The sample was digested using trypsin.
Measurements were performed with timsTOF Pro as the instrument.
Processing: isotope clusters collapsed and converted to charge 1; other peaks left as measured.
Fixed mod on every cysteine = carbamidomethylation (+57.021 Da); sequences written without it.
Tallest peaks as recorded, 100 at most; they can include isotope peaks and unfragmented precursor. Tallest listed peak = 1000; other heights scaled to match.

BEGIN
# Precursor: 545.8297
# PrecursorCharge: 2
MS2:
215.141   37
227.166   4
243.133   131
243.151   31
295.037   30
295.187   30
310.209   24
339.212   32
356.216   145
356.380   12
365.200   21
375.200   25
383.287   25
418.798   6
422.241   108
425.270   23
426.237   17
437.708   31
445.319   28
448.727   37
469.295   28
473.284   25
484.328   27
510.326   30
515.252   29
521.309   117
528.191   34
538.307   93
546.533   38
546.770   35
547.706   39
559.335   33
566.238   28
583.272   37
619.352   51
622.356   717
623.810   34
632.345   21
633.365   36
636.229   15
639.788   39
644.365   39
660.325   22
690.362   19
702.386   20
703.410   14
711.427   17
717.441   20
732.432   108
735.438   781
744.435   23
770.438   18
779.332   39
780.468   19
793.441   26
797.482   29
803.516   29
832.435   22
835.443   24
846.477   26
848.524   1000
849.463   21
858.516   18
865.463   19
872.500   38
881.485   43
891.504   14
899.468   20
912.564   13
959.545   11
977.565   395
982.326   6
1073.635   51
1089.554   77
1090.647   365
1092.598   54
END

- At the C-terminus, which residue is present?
  Lysine (K).

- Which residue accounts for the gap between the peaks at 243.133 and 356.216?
  The gap comes to 113.083. The residue that fits is leucine or isoleucine (L/I), residue mass 113.084.

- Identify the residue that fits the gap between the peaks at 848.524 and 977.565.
  A residue mass of 129.043, that of glutamate (E), matches the observed gap of 129.041.

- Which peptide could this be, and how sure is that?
  #1 LEILTVQFK: 99%

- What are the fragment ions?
  422.241 (y3 +QFK) | 521.309 (y4 +V) | 622.356 (y5 +T) | 735.438 (y6 +L) | 848.524 (y7 +I) | 977.565 (y8 +E) | 243.133 (b2 +LE) | 356.216 (b3 +I) | 469.295 (b4 +L) | 797.482 (b7 +TVQ) | 717.441 (y6-H2O) | 959.545 (y8-H2O) | 215.141 (a2) | 1090.647 (precursor) | 375.200 (int(VQF))